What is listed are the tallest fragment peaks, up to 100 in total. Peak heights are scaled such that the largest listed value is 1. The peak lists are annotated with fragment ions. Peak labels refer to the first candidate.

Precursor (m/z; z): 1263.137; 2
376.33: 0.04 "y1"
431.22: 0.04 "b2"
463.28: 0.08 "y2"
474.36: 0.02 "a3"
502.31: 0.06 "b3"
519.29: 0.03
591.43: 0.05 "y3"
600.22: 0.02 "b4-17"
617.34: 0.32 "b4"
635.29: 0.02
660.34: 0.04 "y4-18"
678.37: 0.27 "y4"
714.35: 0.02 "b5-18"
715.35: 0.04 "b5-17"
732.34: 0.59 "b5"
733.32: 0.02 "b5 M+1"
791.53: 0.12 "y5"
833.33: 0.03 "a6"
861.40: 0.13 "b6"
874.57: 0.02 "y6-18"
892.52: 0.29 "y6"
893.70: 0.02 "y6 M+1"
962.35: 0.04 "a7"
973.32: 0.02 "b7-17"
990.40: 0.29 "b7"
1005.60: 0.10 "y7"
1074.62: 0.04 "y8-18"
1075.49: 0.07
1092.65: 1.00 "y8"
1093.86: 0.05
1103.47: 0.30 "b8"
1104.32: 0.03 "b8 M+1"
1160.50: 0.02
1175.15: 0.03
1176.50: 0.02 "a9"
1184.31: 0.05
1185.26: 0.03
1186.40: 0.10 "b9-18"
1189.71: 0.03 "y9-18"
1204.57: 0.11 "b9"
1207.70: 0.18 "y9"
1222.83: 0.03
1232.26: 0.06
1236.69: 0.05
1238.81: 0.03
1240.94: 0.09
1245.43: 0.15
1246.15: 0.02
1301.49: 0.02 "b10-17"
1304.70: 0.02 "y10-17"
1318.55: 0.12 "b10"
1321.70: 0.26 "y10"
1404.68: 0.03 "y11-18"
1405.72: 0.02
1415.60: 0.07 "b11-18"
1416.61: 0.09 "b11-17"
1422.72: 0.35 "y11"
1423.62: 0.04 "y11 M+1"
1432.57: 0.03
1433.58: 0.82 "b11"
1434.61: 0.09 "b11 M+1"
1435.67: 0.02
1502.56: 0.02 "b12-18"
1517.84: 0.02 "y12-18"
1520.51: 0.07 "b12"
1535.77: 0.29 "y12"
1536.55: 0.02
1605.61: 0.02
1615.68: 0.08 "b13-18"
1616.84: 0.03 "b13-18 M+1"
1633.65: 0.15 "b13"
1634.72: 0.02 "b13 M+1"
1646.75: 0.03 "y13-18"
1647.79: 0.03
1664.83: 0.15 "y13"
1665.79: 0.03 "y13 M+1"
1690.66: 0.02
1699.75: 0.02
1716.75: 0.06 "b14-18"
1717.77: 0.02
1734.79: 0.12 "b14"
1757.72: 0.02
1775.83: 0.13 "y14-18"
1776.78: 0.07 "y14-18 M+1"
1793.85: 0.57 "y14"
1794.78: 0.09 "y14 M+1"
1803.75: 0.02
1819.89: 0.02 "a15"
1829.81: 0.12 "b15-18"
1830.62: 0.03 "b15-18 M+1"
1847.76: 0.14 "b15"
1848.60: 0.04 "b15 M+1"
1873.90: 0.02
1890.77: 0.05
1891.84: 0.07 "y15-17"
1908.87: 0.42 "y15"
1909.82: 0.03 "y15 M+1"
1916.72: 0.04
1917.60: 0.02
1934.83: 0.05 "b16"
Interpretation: [+229.1629]-NSADDEELTNDSLTLSQSK[+229.1629] 0.99
Elemental formula: C98[13C]8H175N25[15N]2O43
Bond coverage: 17 of 18
Protein match: PHD finger protein 14 (PHF14, O94880)
Precursor neutral mass: 2524.259 Da

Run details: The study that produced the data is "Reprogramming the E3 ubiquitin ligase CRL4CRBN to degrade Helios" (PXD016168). The sample analysed here came from Homo sapiens. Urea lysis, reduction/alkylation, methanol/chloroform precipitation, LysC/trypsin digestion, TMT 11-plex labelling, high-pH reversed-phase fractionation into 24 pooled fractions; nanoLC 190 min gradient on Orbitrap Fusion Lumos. Recorded for this sample: run type: fraction series; strain: Jurkat; material: cells; health: T-cell acute lymphoblastic leukemia cell line; time: 4 hours; tmt channels: vehicle (DMSO) x3, ALV1 1 µM, ALV2 1 µM; fraction: 4. Enzyme used for proteolysis: trypsin. Precursors were fragmented using CID; instrument: Orbitrap Fusion Lumos. Fragment masses are of low resolution, good to about 0.5 m/z.